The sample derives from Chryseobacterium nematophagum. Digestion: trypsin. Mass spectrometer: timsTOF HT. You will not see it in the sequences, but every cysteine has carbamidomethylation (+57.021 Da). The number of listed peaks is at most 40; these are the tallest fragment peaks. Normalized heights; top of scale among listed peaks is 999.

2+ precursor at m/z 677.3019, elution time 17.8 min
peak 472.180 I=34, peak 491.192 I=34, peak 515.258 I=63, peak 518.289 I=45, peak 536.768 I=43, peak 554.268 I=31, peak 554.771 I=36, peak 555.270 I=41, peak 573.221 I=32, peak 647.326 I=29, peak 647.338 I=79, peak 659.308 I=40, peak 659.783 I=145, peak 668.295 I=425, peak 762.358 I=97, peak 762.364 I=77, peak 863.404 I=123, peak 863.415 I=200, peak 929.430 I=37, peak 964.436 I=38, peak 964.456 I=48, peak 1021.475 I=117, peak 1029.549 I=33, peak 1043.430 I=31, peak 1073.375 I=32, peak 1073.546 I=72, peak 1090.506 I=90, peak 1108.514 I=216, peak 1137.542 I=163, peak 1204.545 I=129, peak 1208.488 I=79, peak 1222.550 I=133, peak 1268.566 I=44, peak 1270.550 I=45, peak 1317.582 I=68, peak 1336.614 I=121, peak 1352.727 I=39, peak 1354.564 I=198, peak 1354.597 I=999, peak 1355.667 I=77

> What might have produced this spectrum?
#1 MNSGTTDENGTVK - 99%

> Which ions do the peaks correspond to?
b5+ = 491.192, y5+ = 518.289, y6+ = 647.338, p-H2O++ = 668.295, y7+ = 762.364, y8+ = 863.415, y9+ = 964.456, y10+ = 1021.475, y11-H2O+ = 1090.506, y11+ = 1108.514, y12-H2O+ = 1204.545, y12+ = 1222.550

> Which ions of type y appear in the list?
y5, y6, y7, y8, y9, y10, y11 and y12.

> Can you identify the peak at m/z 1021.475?
The peak at m/z 1021.475 is assigned to y10+, which represents the last 10 residues (GTTDENGTVK), charge 1+.

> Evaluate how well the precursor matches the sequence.
The theoretical value, m/z 677.3012, yields a relative error of +1.1 ppm.

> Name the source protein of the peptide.
DUF3298 domain-containing protein (D1632_08925, A0A3M7LCF3), residues 198 to 210 (other genes whose proteins hold it: 1).